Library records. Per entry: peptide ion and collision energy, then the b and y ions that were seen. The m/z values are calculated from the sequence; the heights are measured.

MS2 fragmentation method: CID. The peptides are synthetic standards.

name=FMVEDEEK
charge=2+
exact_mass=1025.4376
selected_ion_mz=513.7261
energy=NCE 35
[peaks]
[276.155, 3] y2
[279.116, 27] b2
[374.672, 1] y6²⁺
[378.185, 5] b3
[405.198, 1] y3
[440.192, 1] y7²⁺
[507.227, 1] b4
[520.225, 2] y4
[622.254, 2] b5
[649.268, 23] y5
[748.336, 100] y6
[751.297, 8] b6
[879.376, 5] y7
[880.339, 3] b7

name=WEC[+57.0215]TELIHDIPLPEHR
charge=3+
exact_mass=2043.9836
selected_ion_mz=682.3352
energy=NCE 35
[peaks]
[269.640, 4] y4²⁺
[312.178, 8] y2
[316.129, 9] b2
[374.709, 14] y6²⁺
[431.251, 9] y7²⁺
[441.220, 2] y3
[476.160, 4] b3
[488.764, 2] y8²⁺
[535.242, 3] b8²⁺
[538.273, 31] y4
[557.294, 7] y9²⁺
[577.208, 3] b4
[592.756, 16] b9²⁺
[613.836, 3] y10²⁺
[649.298, 21] b10²⁺
[651.357, 8] y5
[670.378, 17] y11²⁺
[697.824, 6] b11²⁺
[706.250, 1] b5
[734.899, 6] y12²⁺
[748.410, 80] y6
[754.366, 9] b12²⁺
[785.423, 14] y13²⁺
[802.893, 4] b13²⁺
[819.334, 2] b6
[861.494, 6] y7
[865.438, 100] y14²⁺
[867.414, 3] b14²⁺
[929.959, 22] y15²⁺
[932.418, 2] b7
[935.943, 2] b15²⁺
[976.521, 5] y8
[1113.580, 1] y9
[1184.504, 5] b9
[1297.588, 6] b10

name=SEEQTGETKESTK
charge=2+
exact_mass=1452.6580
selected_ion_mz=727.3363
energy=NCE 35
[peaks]
[217.082, 5] b2
[248.160, 2] y2
[335.193, 21] y3
[346.124, 9] b3
[347.193, 2] y6²⁺
[440.225, 2] y8²⁺
[464.235, 17] y4
[474.183, 7] b4
[490.748, 7] y9²⁺
[554.778, 22] y10²⁺
[575.231, 16] b5
[592.330, 22] y5
[603.760, 5] b11²⁺
[619.299, 100] y11²⁺
[632.252, 2] b6
[654.284, 9] b12²⁺
[683.820, 22] y12²⁺
[693.378, 57] y6
[761.295, 7] b7
[822.420, 14] y7
[862.342, 9] b8
[879.442, 88] y8
[980.490, 84] y9
[990.437, 9] b9
[1108.548, 14] y10
[1119.480, 28] b10
[1206.512, 9] b11
[1237.591, 12] y11
[1307.560, 17] b12

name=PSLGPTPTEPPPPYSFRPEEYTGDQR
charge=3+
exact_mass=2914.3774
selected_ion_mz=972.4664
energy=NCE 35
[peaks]
[303.178, 11] y2
[553.298, 2] b6
[739.337, 1] y6
[751.398, 1] b8
[868.380, 7] y7
[872.900, 1] y14²⁺
[880.441, 11] b9
[911.462, 18] b17²⁺
[921.426, 3] y15²⁺
[1018.479, 100] y17²⁺
[1024.510, 1] b19²⁺
[1074.547, 5] b11
[1083.000, 7] y18²⁺
[1094.475, 3] y9
[1133.524, 5] y19²⁺
[1182.051, 61] y20²⁺
[1232.574, 3] y21²⁺
[1281.101, 17] y22²⁺
[1307.111, 42] b24²⁺
[1309.612, 14] y23²⁺

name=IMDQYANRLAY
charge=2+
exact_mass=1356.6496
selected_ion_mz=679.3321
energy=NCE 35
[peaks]
[245.132, 2] b2
[253.118, 9] y2
[360.159, 3] b3
[366.202, 2] y3
[488.217, 13] b4
[496.735, 14] b8²⁺
[522.303, 6] y4
[553.277, 27] b9²⁺
[557.270, 3] y9²⁺
[588.795, 100] b10²⁺
[622.790, 3] y10²⁺
[636.346, 10] y5
[651.281, 7] b5
[707.383, 17] y6
[722.318, 3] b6
[836.361, 2] b7
[870.447, 10] y7
[992.462, 11] b8
[998.505, 4] y8
[1105.546, 22] b9
[1113.532, 12] y9
[1176.583, 8] b10